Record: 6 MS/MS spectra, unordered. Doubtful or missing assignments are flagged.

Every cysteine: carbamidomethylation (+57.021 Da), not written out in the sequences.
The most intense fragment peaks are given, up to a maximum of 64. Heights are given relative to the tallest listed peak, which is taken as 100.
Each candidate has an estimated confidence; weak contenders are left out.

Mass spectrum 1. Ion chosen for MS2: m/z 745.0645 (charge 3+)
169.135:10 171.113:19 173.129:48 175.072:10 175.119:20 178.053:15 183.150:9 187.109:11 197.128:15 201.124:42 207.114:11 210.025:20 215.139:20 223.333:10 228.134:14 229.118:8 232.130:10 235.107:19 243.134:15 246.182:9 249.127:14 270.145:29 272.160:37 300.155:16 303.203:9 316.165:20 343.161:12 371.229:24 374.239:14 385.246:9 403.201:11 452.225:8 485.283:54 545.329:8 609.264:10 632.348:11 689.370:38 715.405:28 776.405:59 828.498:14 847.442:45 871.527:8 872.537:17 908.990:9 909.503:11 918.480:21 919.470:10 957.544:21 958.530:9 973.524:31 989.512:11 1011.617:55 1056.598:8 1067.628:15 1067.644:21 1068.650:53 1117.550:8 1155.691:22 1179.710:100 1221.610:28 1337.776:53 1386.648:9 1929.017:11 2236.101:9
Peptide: SSIEDLNHPLAVEINNIAGVK
Conf.: 99%
Competing matches: none in contention
Share of listed intensity explained: 18% | From protein: tRNA wybutosine-synthesizing protein 2 (TRM12, Q04235) | Position in protein: 46-66
Identified fragments: 246.18: y2, 303.20: y3, 374.24: y4, 715.41: y7, 828.50: y8, 957.54: y9, 1056.60: y10, 1337.78: y13, 908.99: y17++, 973.52: y18++, 175.07: b2, 1929.02: y18-NH3, 270.15: b3-H2O

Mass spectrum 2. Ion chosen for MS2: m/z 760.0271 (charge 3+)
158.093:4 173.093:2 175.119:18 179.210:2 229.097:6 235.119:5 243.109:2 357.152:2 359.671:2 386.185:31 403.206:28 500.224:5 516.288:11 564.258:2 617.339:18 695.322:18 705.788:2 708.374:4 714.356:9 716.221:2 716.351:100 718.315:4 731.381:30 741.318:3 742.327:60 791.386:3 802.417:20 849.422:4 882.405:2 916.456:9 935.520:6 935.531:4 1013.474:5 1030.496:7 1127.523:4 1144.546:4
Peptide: ATPHNNTINGNNNNANTINNR
Conf.: 99%
Competing matches: none in contention
Share of listed intensity explained: 41% | From protein: DBF2 kinase activator protein MOB1 (MOB1, P40484) | Position in protein: 40-60
Identified fragments: 175.12: y1, 403.21: y3, 516.29: y4, 617.34: y5, 731.38: y6, 802.42: y7, 916.46: y8, 1030.50: y9, 1144.55: y10, 173.09: b2, 849.42: b8, 158.09: y1-NH3, 714.36: y6-NH3, 1013.47: y9-NH3, 1127.52: y10-NH3, 564.26: y10-NH3++, 359.67: b7-H2O++, 235.12: internal-PH

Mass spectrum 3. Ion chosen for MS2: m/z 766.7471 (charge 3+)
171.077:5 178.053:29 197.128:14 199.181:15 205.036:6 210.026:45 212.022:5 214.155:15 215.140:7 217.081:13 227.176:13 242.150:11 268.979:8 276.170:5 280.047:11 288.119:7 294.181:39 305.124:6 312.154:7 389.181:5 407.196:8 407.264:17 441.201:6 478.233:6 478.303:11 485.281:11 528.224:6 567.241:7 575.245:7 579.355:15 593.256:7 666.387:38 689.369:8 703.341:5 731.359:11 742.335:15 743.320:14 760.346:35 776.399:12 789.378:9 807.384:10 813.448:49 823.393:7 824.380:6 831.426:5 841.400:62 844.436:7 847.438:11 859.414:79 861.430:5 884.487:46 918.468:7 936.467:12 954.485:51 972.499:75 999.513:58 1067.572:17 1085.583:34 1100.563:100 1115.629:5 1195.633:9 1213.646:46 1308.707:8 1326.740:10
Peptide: QLTDSTGGVLLLTDAFSTAIFK
Conf.: 99%
Competing matches: none in contention
Share of listed intensity explained: 76% | From protein: Protein transport protein SEC23 (SEC23, P15303) | Position in protein: 360-381
Identified fragments: 294.18: y2, 407.26: y3, 478.30: y4, 579.36: y5, 666.39: y6, 813.45: y7, 884.49: y8, 999.51: y9, 1100.56: y10, 1213.65: y11, 1326.74: y12, 242.15: b2, 760.35: b8, 859.41: b9, 972.50: b10, 1085.58: b11, 276.17: y2-H2O, 1195.63: y11-H2O, 1308.71: y12-H2O, 441.20: b4-NH3, 528.22: b5-NH3, 742.34: b8-H2O, 743.32: b8-NH3, 841.40: b9-H2O, 954.49: b10-H2O, 1067.57: b11-H2O, 214.16: a2, 197.13: internal-LT-H2O, 199.18: internal-LL-CO, 215.14: internal-LT, 217.08: internal-TD, 227.18: internal-LL, 288.12: internal-TDA

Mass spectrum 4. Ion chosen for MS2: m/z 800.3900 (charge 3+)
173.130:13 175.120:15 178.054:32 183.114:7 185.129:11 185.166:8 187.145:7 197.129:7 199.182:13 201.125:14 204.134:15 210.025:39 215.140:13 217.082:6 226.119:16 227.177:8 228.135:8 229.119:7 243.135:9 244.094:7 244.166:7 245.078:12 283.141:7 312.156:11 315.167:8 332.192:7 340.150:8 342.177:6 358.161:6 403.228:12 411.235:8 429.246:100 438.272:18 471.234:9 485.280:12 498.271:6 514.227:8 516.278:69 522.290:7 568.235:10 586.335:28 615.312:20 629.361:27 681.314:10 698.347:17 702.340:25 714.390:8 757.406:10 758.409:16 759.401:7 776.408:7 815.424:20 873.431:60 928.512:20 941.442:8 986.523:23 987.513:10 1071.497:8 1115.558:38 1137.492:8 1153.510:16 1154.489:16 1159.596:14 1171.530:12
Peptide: AIDGNNINEETIELDELSPQGK
Conf.: 99%
Competing matches: none in contention
Share of listed intensity explained: 62% | From protein: Inorganic phosphate transporter PHO87 (PHO87, P25360) | Position in protein: 103-124
Identified fragments: 204.13: y2, 332.19: y3, 429.25: y4, 516.28: y5, 629.36: y6, 758.41: y7, 873.43: y8, 986.52: y9, 1115.56: y10, 185.13: b2, 698.35: b7, 941.44: b9, 1171.53: b11, 315.17: y3-NH3, 411.24: y4-H2O, 498.27: y5-H2O, 568.24: b6-NH3, 681.31: b7-NH3, 1153.51: b11-H2O, 1154.49: b11-NH3, 173.13: internal-LS-CO, 183.11: internal-LS-H2O, 187.15: internal-TI-CO, 197.13: internal-TI-H2O, 201.13: internal-LS, 215.14: internal-TI, 217.08: internal-DE-CO, 226.12: internal-PQ, 228.14: internal-NI, 229.12: internal-ID, 243.14: internal-IE, 244.09: internal-NE, 245.08: internal-DE, 283.14: internal-PQG, 340.15: internal-ELD-H2O, 342.18: internal-NNI, 358.16: internal-ELD

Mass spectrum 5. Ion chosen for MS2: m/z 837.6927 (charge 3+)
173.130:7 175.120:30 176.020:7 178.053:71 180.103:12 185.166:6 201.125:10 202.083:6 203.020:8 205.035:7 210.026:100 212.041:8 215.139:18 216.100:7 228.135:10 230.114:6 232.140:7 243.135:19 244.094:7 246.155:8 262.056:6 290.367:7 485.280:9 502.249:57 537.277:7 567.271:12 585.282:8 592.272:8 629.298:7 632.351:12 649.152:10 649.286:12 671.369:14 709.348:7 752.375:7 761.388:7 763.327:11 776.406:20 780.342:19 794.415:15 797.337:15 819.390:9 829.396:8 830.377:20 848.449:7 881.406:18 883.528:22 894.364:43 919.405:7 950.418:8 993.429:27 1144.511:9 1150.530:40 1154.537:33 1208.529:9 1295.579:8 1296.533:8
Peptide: SSENSNADLPSNSSQVMNM(+15.99)PEEK
Conf.: 90%
Competing matches: none in contention
Share of listed intensity explained: 21% | From protein: Low-affinity glucose transporter HXT3 (HXT3, P32466) | Position in protein: 13-35
Identified fragments: 502.25: y4, 649.29: y5, 763.33: y6, 894.36: y7, 993.43: y8, 1208.53: y10, 1295.58: y11, 797.34: y14++, 585.28: y5-CH4SO

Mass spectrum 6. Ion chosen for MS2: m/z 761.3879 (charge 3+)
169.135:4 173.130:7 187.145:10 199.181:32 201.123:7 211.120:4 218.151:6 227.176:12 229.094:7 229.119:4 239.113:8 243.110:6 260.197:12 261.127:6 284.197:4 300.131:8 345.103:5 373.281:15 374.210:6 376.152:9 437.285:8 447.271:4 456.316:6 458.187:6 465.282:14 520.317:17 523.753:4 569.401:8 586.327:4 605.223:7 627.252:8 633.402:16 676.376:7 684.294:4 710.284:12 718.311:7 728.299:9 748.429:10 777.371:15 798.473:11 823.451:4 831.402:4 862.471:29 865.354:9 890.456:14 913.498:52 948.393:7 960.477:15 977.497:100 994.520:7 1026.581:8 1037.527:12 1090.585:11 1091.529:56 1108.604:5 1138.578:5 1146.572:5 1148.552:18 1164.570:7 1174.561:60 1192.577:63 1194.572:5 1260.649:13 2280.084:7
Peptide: NKDVGTQGQTYLLYDRPTGR
Conf.: 60%
Competing matches: none in contention
Identified fragments: 977.50: y8, 1090.59: y9, 229.12: b4++, 1192.58: b11, 960.48: y8-NH3, 1174.56: b11-H2O, 1164.57: a11

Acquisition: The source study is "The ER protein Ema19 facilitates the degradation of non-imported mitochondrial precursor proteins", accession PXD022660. The study's record names Chlamydomonas reinhardtii and Saccharomyces cerevisiae. Digest: trypsin. Data were collected on Q Exactive HF. Fragment m/z values are singly charged equivalents where a charge could be assigned, and as recorded otherwise.